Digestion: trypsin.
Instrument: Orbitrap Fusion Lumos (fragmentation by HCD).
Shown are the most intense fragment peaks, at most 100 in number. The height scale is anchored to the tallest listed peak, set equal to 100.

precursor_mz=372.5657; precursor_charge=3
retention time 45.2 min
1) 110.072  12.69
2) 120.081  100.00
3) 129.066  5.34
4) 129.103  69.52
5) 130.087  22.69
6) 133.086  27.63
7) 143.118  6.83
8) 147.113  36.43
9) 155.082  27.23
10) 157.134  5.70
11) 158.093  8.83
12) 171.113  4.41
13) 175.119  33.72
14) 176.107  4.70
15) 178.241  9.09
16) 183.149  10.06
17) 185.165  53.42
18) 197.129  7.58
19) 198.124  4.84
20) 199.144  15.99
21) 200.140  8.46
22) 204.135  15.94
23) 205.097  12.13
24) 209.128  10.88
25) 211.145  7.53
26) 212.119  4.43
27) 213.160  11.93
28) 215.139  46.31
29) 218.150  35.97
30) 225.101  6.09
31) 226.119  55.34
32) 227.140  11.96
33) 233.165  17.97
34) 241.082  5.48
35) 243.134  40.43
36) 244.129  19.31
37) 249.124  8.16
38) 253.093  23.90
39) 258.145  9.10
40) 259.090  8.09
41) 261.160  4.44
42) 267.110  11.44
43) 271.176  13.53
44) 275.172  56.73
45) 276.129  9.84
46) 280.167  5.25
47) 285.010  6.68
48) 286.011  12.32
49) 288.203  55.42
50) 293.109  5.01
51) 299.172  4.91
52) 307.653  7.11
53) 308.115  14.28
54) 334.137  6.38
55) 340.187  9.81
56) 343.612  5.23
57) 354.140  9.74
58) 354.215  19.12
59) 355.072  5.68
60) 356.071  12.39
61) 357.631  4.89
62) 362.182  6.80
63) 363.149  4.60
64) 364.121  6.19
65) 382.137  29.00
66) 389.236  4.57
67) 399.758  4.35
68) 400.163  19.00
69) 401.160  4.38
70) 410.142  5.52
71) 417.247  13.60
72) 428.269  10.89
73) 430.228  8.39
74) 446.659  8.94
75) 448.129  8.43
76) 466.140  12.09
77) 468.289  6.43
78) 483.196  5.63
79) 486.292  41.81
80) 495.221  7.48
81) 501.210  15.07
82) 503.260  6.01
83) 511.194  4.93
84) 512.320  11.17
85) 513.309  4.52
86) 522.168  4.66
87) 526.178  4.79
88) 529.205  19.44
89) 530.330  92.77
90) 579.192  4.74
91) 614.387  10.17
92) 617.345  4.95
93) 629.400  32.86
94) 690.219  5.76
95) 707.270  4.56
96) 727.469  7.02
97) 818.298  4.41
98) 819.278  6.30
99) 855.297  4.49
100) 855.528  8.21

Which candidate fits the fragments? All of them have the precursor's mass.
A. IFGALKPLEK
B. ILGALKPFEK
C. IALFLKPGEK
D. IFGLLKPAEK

The peptide is IFGALKPLEK (A).

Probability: 99%
Ion assignments:
y1: 147.113
y3: 389.236
y4: 486.292
y5: 614.387
y6: 727.469
y7++: 399.758
y8: 855.528
y8++: 428.269
b2: 261.160
y1-H2O: 129.103
y1-NH3: 130.087
y2-H2O: 258.145
a2: 233.165
imm. F: 120.081